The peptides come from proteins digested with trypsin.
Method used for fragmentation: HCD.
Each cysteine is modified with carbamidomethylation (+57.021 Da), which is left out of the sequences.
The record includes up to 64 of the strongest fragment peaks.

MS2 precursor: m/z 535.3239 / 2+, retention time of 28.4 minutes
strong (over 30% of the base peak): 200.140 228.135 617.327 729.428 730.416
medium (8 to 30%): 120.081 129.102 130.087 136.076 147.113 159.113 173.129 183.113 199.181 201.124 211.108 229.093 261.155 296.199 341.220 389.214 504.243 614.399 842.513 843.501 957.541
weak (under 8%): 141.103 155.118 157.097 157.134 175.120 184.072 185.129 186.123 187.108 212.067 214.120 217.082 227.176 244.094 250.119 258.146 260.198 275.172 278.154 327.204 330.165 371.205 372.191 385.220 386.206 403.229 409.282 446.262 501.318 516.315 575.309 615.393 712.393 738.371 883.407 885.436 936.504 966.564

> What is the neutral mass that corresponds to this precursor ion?
The value is 1068.633 Da, the product of (m/z − 1.00728) and 2.

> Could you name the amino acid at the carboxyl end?
Lysine (K)

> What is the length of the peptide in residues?
The peptide has 9 residues.

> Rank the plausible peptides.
{"NLINVIQQK": "secure, 99%"}

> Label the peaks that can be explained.
228.135 -> b2, 200.140 -> a2, 729.428 -> y6, 842.513 -> y7, 129.102 -> y1-H2O, 341.220 -> b3, 147.113 -> y1, 211.108 -> b2-NH3, 130.087 -> y1-NH3, 199.181 -> LI-CO internal, 386.206 -> y3-NH3, 516.315 -> y4, 227.176 -> LI internal, 327.204 -> INV internal, 385.220 -> y3-H2O, 214.120 -> NV internal, 275.172 -> y2, 186.123 -> NV-CO internal, 258.146 -> y2-NH3, 403.229 -> y3

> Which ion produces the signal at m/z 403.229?
The peak at m/z 403.229 belongs to y3, i.e. the last 3 residues (QQK), charge 1+.

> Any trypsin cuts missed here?
There are none.

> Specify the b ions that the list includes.
b2 and b3.